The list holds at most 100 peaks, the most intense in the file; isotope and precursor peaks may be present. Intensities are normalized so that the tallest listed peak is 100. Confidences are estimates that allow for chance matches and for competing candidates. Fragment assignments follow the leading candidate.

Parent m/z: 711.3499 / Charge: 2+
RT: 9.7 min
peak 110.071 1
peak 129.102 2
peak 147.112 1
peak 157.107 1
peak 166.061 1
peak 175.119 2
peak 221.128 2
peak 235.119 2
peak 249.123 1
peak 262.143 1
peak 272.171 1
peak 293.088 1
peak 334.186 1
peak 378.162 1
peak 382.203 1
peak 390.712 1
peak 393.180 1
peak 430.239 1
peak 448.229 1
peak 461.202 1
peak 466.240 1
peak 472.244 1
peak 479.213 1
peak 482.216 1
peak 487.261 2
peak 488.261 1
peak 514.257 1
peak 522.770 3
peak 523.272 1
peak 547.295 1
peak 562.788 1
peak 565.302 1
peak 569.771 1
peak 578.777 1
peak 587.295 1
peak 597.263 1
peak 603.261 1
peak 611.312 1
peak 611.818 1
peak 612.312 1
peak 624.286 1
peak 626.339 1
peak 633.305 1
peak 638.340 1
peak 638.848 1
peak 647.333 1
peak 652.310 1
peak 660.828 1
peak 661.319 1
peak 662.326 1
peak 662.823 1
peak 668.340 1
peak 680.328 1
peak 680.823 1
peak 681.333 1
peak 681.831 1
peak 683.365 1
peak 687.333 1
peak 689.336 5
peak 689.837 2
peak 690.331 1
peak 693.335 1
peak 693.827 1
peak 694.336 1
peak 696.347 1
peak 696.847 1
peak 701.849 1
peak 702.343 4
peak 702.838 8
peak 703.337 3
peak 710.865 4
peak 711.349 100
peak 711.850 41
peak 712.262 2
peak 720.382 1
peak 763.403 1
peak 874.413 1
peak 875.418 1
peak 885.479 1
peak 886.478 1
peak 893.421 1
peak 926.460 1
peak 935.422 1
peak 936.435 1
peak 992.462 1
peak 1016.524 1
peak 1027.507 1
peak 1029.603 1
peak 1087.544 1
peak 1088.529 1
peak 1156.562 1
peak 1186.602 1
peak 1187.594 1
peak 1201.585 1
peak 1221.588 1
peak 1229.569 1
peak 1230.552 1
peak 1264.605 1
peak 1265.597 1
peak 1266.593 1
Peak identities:
110.07	imm(H)
157.11	y_1-H2O
175.12	y_1
221.13	a_2
249.12	b_2
378.16	b_3
382.20	y_7-NH3²⁺
390.71	y_7²⁺
430.24	y_4
461.20	b_4-H2O
472.24	y_8²⁺
479.21	b_4
487.26	y_5
488.26	y_5 iso1
514.26	y_9-NH3²⁺
522.77	y_9²⁺
523.27	y_9²⁺ iso1
578.78	y_10-NH3²⁺
587.30	y_10²⁺
624.29	b_11²⁺
626.34	y_6-NH3
652.31	y_11-NH3²⁺
660.83	y_11²⁺
702.34	parent-H2O²⁺
702.84	parent-NH3²⁺
703.34	parent-NH3²⁺ iso1
711.35	parent²⁺
711.85	parent²⁺ iso1
763.40	y_7-NH3
926.46	y_8-NH3
935.42	b_7
992.46	b_8
1027.51	y_9-NH3
1156.56	y_10-NH3
1229.57	b_11-H2O
1230.55	b_11-NH3
Call: TFETYHRGPASR
Estimated probability: 0.99
Theoretical neutral mass: 1420.6848 Da; Explained intensity: 80%; Backbone bonds with an ion: 8 of 11; Protein: Ribosomal RNA small subunit methyltransferase I (rsmI, B2UPG8); Position in protein: 194-205; Observed mass: 1420.685 Da

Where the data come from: The sample is from Akkermansia muciniphila ATCC BAA-835. Proteins were proteolysed with trypsin. Instrument used: Orbitrap Exploris 480. Fragmentation used: HCD.